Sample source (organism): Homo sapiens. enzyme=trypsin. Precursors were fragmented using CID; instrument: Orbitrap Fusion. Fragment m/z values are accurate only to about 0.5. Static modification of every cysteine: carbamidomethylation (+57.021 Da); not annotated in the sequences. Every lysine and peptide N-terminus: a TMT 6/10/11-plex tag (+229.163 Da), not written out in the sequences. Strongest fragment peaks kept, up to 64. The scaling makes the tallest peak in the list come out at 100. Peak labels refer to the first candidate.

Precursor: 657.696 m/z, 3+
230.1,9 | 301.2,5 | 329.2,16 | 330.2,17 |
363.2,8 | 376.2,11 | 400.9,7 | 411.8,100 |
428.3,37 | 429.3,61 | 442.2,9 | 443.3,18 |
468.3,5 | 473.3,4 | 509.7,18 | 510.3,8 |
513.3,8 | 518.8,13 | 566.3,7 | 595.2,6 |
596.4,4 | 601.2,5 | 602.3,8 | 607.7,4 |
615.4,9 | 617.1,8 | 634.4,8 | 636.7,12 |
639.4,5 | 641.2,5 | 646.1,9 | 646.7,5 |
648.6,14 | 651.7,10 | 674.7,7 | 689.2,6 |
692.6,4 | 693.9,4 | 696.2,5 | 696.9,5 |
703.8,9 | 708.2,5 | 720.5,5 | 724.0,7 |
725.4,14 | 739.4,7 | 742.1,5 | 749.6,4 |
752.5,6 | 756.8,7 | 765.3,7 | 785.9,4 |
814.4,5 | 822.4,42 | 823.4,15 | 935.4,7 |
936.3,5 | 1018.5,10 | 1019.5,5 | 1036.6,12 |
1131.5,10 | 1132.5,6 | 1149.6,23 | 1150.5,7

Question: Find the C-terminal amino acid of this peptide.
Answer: Lysine (K)

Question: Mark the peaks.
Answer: {"411.8": "y(5)^2+ or b(5)^2+", "822.4": "y(5) or b(5)", "1149.6": "b(8) or y(8)", "509.7": "b(7)-H2O^2+ or y(7)-H2O^2+", "725.4": "y(4)", "518.8": "y(7)^2+ or b(7)^2+", "1036.6": "y(7) or b(7)", "376.2": "y(1)", "1018.5": "b(7)-H2O", "651.7": "parent-H2O^3+", "513.3": "y(2)", "602.3": "b(3)", "363.2": "y(4)^2+", "765.3": "b(4)", "473.3": "b(2)"}

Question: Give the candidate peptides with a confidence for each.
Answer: GWEYGITIPPDHK
Reliability: 99%
Other possibilities: -

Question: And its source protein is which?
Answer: Myoferlin (MYOF, Q9NZM1), residues 992 to 1004.

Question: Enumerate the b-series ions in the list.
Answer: b2, b3 and b4.